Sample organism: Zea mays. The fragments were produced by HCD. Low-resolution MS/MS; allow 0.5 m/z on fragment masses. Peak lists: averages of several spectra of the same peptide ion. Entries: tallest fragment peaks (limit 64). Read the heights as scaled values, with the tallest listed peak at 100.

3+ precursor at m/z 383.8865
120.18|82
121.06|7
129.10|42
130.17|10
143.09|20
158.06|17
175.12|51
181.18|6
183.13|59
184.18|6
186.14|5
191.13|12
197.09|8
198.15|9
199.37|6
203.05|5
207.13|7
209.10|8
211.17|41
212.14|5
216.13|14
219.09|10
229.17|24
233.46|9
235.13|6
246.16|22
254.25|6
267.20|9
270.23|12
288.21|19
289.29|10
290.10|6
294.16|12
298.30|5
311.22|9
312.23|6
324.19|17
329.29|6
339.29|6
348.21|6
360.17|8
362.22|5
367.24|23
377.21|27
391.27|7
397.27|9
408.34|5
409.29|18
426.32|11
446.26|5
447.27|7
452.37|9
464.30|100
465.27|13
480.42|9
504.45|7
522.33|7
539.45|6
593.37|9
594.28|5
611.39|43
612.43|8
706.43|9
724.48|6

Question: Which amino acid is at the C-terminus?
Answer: Residue: arginine (R).

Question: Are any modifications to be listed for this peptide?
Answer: No, none.

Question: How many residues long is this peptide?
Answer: 10 residues in total.

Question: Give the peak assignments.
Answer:
- 175.12: y1 +R
- 246.16: y2 +A
- 377.21: y3 +M
- 464.30: y4 +S
- 611.39: y5 +F
- 724.48: y6 +L
- 216.13: b2 +SK
- 426.32: b4 +PI
- 539.45: b5 +L
- 270.23: b5++
- 158.06: y1-NH3
- 229.17: y2-NH3
- 360.17: y3-NH3
- 446.26: y4-H2O
- 198.15: b2-H2O
- 408.34: b4-H2O
- 409.29: b4-NH3
- 522.33: b5-NH3
- 120.18: Imm-F
- 465.27: y4 iso1
- 612.43: y5 iso1

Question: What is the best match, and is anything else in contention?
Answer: {"SKPILFSMAR": "99%"}

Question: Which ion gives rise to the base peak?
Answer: m/z 464.30 is assigned as y4, that is, the last 4 residues (SMAR), charge 1+.